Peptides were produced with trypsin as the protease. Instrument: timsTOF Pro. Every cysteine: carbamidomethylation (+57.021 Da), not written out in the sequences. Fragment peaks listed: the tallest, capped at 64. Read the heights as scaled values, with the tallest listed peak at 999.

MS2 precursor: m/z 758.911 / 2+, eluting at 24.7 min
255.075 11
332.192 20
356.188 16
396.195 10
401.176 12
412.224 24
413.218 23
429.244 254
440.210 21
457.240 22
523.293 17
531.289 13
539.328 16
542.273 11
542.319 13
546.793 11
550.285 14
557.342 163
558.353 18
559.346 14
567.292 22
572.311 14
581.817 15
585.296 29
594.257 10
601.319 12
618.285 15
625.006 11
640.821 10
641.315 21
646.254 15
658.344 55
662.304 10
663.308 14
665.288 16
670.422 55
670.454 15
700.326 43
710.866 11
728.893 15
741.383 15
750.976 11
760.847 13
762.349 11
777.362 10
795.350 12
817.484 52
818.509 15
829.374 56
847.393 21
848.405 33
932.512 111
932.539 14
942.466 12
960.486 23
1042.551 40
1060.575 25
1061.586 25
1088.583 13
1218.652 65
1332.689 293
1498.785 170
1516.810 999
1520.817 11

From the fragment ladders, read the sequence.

The uncharged mass of the precursor at m/z 758.911 (2+) is 1515.807 Da.

y series (read from the C-terminus; start 19.018, water plus a proton):
y(n) 332.192: +313.174 = a stretch of undetermined residues
y(n) 429.244: +97.052 = P
y(n) 557.342: +128.098 = K
y(n) 670.422: +113.080 = L/I
y(n) 817.484: +147.062 = F
y(n) 932.512: +115.028 = D
y(n) 1060.575: +128.063 = Q
y(n) 1218.652: +158.077 = a gap (could be A + S, or G + T, in either order)
y(n) 1332.689: +114.037 = N
What is left from the last y ion to MH+: 184.13 = a gap (could be A + L/I, in either order)

b ions: N-terminus first, starting mass one proton (1.007):
b(n) 356.188: +355.181 = a stretch of undetermined residues
b(n) 457.240: +101.052 = T
b(n) 585.296: +128.056 = Q
b(n) 700.326: +115.030 = D
b(n) 847.393: +147.067 = F
b(n) 960.486: +113.093 = L/I
b(n) 1088.583: +128.097 = K

Between the cleavages of b 356.188 and y 1218.652, by the precursor mass: 57.02 = G

These steps get as far as [184.13 Da]NGTQDFLKP[313.174 Da], leaving the gaps open. Each L may be isoleucine.

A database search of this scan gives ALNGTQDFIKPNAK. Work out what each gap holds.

Gap 184.13 -> AL (184.121)
Gap 313.174 -> NAK (313.175)
The peptide's calculated mass is 1515.805 Da.

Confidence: confident
Assigned peaks:
332.192 → y3
429.244 → y4
557.342 → y5
670.422 → y6
817.484 → y7
932.512 → y8
1060.575 → y9
1218.652 → y11
1332.689 → y12
356.188 → b4
457.240 → b5
585.296 → b6
700.326 → b7
847.393 → b8
960.486 → b9
1088.583 → b10
412.224 → y4-17
1042.551 → y9-18
572.311 → y10-18^2+
601.319 → y11-17^2+
658.344 → y12-17^2+
440.210 → b5-17
567.292 → b6-18
829.374 → b8-18
942.466 → b9-18
1516.810 → p
401.176 → int NGTQ
1061.586 → y9 13C